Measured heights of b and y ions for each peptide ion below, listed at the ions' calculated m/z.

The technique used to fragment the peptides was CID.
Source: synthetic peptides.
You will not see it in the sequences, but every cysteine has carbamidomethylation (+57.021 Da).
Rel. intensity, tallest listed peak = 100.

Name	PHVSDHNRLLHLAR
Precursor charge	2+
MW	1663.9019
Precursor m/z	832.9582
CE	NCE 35
m/z  abundance  annotation
565.339  100  y9^2
1129.670  41  y9
536.246  22  b5
653.842  12  b11^2
1490.797  11  b13
745.902  11  b13^2
784.432  9  y13^2
722.467  8  y6
710.384  8  b12^2
1169.617  8  b10
496.299  7  y4
472.228  7  b8^2
787.348  6  b7
609.383  5  y5
715.902  5  y12^2
235.119  4  b2
1056.533  4  b9
334.187  4  b3
943.449  3  b8
1419.760  2  b12
622.852  2  y10^2
673.305  2  b6
359.240  2  y3
992.611  2  y8
421.219  2  b4
1306.676  2  b11
585.312  2  b10^2
666.368  1  y11^2
878.568  1  y7
246.156  1  y2
1331.729  1  y11
1430.797  1  y12
394.178  1  b7^2
1244.697  1  y10
1567.856  1  y13
$$$$

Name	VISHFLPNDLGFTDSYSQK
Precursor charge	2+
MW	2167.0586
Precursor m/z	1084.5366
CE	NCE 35
m/z  abundance  annotation
1471.670  100  y13
697.403  34  b6
1145.547  26  y10
1584.754  22  y14
1023.526  20  b9
584.319  19  b5
978.460  15  y17^2
1032.463  14  y9
612.299  11  y5
1556.774  10  b14
1731.822  10  y15
934.944  10  y16^2
1136.610  8  b10
828.373  6  y7
1340.700  5  b12
1260.574  4  y11
975.442  4  y8
727.326  4  y6
1193.631  3  b11
1374.617  3  y12
437.251  3  b4
1806.870  2  b16
1441.747  2  b13
908.499  2  b8
362.203  2  y3
525.267  2  y4
1011.484  1  b18^2
1643.806  1  b15
1893.902  1  b17
794.456  1  b7
736.339  1  y13^2
947.455  1  b17^2
866.415  1  y15^2
1955.913  1  y17
822.407  1  b15^2
778.891  1  b14^2
1868.881  1  y16
721.377  1  b13^2
597.319  1  b11^2
512.267  1  b9^2
573.277  1  y10^2
$$$$

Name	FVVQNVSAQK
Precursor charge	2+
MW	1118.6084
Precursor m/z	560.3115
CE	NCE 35
m/z  abundance  annotation
873.479  100  y8
774.410  51  y7
774.414  51  b7
437.243  50  y8^2
433.241  43  y4
247.144  38  b2
646.352  35  y6
346.208  22  y3
346.213  22  b3
687.382  20  b6
532.309  11  y5
474.271  10  b4
973.510  10  b9
588.314  5  b5
845.452  4  b8
275.171  3  y2
486.777  3  y9^2
972.547  2  y9
387.709  2  y7^2
$$$$

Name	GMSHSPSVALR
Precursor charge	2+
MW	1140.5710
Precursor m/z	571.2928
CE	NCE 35
m/z  abundance  annotation
729.425  100  y7
642.393  69  y6
500.192  34  b5
477.262  27  y9^2
433.746  21  y8^2
545.341  13  y5
413.160  12  b4
342.642  9  b7^2
866.484  7  y8
783.345  6  b8
967.467  6  b10
359.240  5  y3
684.277  4  b7
427.695  4  b9^2
175.119  4  y1
276.101  3  b3
854.383  3  b9
953.516  2  y9
299.126  2  b6^2
392.176  2  b8^2
288.203  2  y2
189.069  1  b2
365.216  1  y7^2
273.174  1  y5^2
597.245  1  b6
$$$$

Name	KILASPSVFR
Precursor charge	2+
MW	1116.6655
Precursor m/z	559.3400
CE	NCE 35
m/z  abundance  annotation
876.494  100  y8
763.410  50  y7
989.578  46  y9
692.373  40  y6
605.341  33  y5
426.307  10  b4
513.340  9  b5
242.186  7  b2
355.270  7  b3
495.293  7  y9^2
943.561  3  b9
398.750  3  b8^2
175.119  2  y1
796.493  2  b8
322.187  1  y2
508.288  1  y4
346.690  1  y6^2
421.256  1  y3
610.392  1  b6
438.751  1  y8^2
303.174  1  y5^2
382.208  1  y7^2
697.424  1  b7
472.284  1  b9^2
349.216  1  b7^2
257.173  1  b5^2
$$$$

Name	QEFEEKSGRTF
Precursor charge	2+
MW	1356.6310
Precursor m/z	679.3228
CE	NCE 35
m/z  abundance  annotation
567.289  100  y5
550.772  88  y9^2
695.383  60  y6
824.426  57  y7
480.257  42  y4
477.238  29  y8^2
546.259  28  b9^2
1100.537  27  y9
953.469  19  y8
468.209  18  b8^2
663.262  16  b5
412.717  15  y7^2
596.783  15  b10^2
615.293  15  y10^2
534.219  11  b4
267.134  10  y2
405.177  9  b3
791.357  7  b6
258.108  7  b2
348.195  6  y6^2
423.235  6  y3
878.389  5  b7
935.411  4  b8
284.148  2  y5^2
1229.580  1  y10
1091.512  1  b9
439.698  1  b7^2
$$$$

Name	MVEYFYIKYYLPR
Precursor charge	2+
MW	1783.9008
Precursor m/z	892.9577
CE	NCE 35
m/z  abundance  annotation
711.382  100  y5
839.477  82  y6
1115.625  79  y8
952.561  63  y7
713.382  60  y10^2
777.903  54  y11^2
1262.693  41  y9
548.319  28  y4
833.354  17  b6
946.438  16  b7
827.437  14  y12^2
1425.757  13  y10
385.256  12  y3
1237.596  11  b9
1554.799  10  y11
360.159  9  b3
670.291  9  b5
1513.744  8  b11
1400.660  7  b10
523.222  7  b4
272.172  7  y2
631.850  6  y9^2
558.316  6  y8^2
1074.533  2  b8
757.375  2  b11^2
420.242  1  y6^2
1653.868  1  y12
1610.796  1  b12
619.302  1  b9^2
$$$$

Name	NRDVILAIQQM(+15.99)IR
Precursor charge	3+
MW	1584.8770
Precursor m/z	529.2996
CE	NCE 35
m/z  abundance  annotation
448.272  100  b8^2
782.452  82  b7
691.356  81  y5
563.297  71  y4
391.730  63  b7^2
706.390  58  b12^2
512.301  50  b9^2
435.238  37  y3
649.848  30  b11^2
598.331  26  b5
288.203  23  y2
402.723  23  y6^2
576.330  22  b10^2
711.415  22  b6
804.440  20  y6
438.242  20  y7^2
494.784  18  y8^2
175.119  17  y1
346.181  17  y5^2
895.536  15  b8
485.247  12  b4
356.211  11  b6^2
875.477  7  y7
243.127  5  b4^2
658.374  4  y11^2
551.326  4  y9^2
1023.595  4  b9
736.424  4  y12^2
386.178  3  b3
282.152  3  y4^2
299.669  3  b5^2
271.151  2  b2
988.561  1  y8
218.123  1  y3^2
$$$$

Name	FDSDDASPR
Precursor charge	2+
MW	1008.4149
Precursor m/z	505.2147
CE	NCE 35
m/z  abundance  annotation
747.327  100  y7
263.103  37  b2
359.204  27  y3
545.268  23  y5
430.241  21  y4
272.172  18  y2
660.295  16  y6
580.189  13  b5
862.354  11  y8
465.162  11  b4
651.226  9  b6
350.135  7  b3
738.258  6  b7
175.119  2  y1
374.167  2  y7^2
273.138  2  y5^2
835.310  1  b8
215.624  1  y4^2
$$$$

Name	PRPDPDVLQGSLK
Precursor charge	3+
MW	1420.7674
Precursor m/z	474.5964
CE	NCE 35
m/z  abundance  annotation
389.198  100  b7^2
532.309  88  y5
645.393  78  y6
445.740  66  b8^2
509.769  52  b9^2
404.250  50  y4
339.664  46  b6^2
777.389  44  b7
678.321  39  b6
323.200  32  y6^2
466.241  19  b4
372.734  18  y7^2
744.461  13  y7
638.338  12  b12^2
233.624  7  b4^2
584.814  7  y11^2
581.796  6  b11^2
254.161  5  b2
266.658  5  y5^2
347.229  4  y3
538.280  4  b10^2
890.473  3  b8
956.541  3  y9
260.197  2  y2
147.113  2  y1
282.150  2  b5^2
859.488  2  y8
536.288  1  y10^2
563.294  1  b5
430.248  1  y8^2
351.214  1  b3
174.118  1  y3^2
$$$$

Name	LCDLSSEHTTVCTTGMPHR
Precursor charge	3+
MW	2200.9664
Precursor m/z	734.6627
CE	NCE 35
m/z  abundance  annotation
964.933  100  y17^2
850.878  39  y15^2
698.340  33  y6
597.293  28  y5
907.420  24  y16^2
409.231  24  y3
699.324  22  y12^2
959.419  17  y8
807.362  16  y14^2
799.388  15  y7
702.300  15  b12^2
389.149  14  b3
480.213  12  y8^2
540.271  9  y4
274.122  9  b2
1014.435  9  b18^2
622.285  7  b11^2
1243.562  7  b11
1044.948  6  y18^2
897.379  6  b16^2
589.265  5  b5
502.233  5  b4
831.859  5  b15^2
763.846  4  y13^2
1058.487  4  y9
630.795  4  y11^2
529.747  3  y9^2
580.271  3  y10^2
1144.494  3  b10
803.348  3  b14^2
805.340  3  b7
572.751  3  b10^2
942.399  2  b8
676.297  2  b6
1159.535  2  y10
400.198  2  y7^2
522.227  2  b9^2
1043.446  2  b9
312.178  1  y2
299.150  1  y5^2
1260.582  1  y11
1403.593  1  b12
349.674  1  y6^2
945.905  1  b17^2
1526.684  1  y13
1504.641  1  b13
1605.688  1  b14
1397.641  1  y12
1793.750  1  b16
1613.716  1  y14
1662.710  1  b15
$$$$

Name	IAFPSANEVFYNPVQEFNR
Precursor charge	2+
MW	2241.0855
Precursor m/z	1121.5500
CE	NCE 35
m/z  abundance  annotation
1029.489  100  y17^2
955.955  74  y16^2
889.453  64  y7
1313.627  54  y10
1003.496  50  y8
1166.559  31  y9
1353.647  22  b12
929.473  18  b9
1412.696  16  y11
1239.604  15  b11
693.331  13  y5
1076.541  10  b10
565.273  9  y4
1655.781  8  y13
1541.738  7  y12
1549.769  6  b14
436.230  4  y3
1677.827  4  b15
830.404  4  b8
1910.903  3  y16
792.400  3  y6
1726.818  3  y14
587.319  3  b6
1806.870  2  b16
828.394  2  y13^2
1953.938  2  b17
907.429  2  y15^2
701.362  2  b7
1450.700  2  b13
771.373  1  y12^2
429.250  1  b4
516.282  1  b5
1813.850  1  y15
657.317  1  y10^2
706.852  1  y11^2
332.197  1  b3
$$$$

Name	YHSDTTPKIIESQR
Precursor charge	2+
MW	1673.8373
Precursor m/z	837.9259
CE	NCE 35
m/z  abundance  annotation
970.568  100  y8
687.865  85  y12^2
756.394  62  y13^2
1374.722  60  y12
1172.663  51  y10
802.337  44  b7
301.130  41  b2
632.336  39  y5
1287.690  33  y11
1071.616  30  y9
705.284  29  b6
390.210  26  y3
503.188  24  b4
1285.642  20  b11
745.420  20  y6
519.252  18  y4
644.349  14  y11^2
1156.600  12  b10
1043.516  12  b9
604.236  9  b5
485.788  9  y8^2
388.162  9  b3
1500.733  8  b13
930.432  6  b8
643.325  5  b11^2
303.178  4  y2
536.311  3  y9^2
873.515  2  y7
1372.674  2  b12
437.261  2  y7^2
522.261  2  b9^2
1511.781  1  y13
$$$$

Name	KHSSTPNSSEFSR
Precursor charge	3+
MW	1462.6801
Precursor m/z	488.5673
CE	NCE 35
m/z  abundance  annotation
462.215  100  y8^2
668.300  73  y12^2
538.262  58  y4
409.219  57  y3
463.720  52  b9^2
625.294  49  y5
541.273  37  b5
712.326  33  y6
440.225  24  b4
528.241  24  b10^2
420.204  24  b8^2
645.291  19  b12^2
601.775  18  b11^2
376.688  17  b7^2
262.151  14  y2
413.688  14  y7^2
175.119  13  y1
752.369  12  b7
599.770  11  y11^2
353.193  11  b3
512.738  10  y9^2
266.161  9  b2
356.667  8  y6^2
556.254  8  y10^2
638.326  7  b6
313.151  7  y5^2
826.369  7  y7
319.666  7  b6^2
839.401  4  b8
923.422  4  y8
271.140  3  b5^2
205.113  2  y3^2
926.433  1  b9
177.100  1  b3^2
1055.475  1  b10
1024.469  1  y9
1111.501  1  y10
$$$$